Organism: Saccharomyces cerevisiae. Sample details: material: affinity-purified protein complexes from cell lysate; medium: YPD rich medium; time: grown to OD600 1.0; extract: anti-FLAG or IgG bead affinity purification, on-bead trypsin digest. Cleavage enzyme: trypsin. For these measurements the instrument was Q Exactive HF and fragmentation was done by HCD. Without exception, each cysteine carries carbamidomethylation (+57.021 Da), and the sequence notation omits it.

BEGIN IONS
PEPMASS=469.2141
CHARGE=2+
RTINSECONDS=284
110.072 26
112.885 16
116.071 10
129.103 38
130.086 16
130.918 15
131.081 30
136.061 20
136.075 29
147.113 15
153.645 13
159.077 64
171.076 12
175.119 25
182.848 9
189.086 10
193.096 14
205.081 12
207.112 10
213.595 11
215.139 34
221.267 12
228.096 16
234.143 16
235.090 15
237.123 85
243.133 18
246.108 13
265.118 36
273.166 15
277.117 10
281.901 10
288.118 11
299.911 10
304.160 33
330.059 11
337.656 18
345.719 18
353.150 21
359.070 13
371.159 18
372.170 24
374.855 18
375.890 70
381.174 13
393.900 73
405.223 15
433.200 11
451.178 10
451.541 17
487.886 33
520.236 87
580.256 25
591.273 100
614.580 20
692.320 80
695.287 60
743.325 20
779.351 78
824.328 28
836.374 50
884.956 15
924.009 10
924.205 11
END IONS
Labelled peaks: 131.081 = a2, 159.077 = b2, 175.119 = y1, 228.096 = b3-H2O, 246.108 = b3, 288.118 = internal ASE, 304.160 = y2, 337.656 = y6-H2O²⁺, 381.174 = y7-H2O²⁺, 433.200 = y3, 520.236 = y4, 591.273 = y5, 692.320 = y6, 779.351 = y7, 836.374 = y8
Possible peptides:
* TGSTASEER | 0.99
Formula: C35H60N12O18; Bonds covered: 8 of 8; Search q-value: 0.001; Taxon: Saccharomyces cerevisiae; Order not fixed by the main ion series: none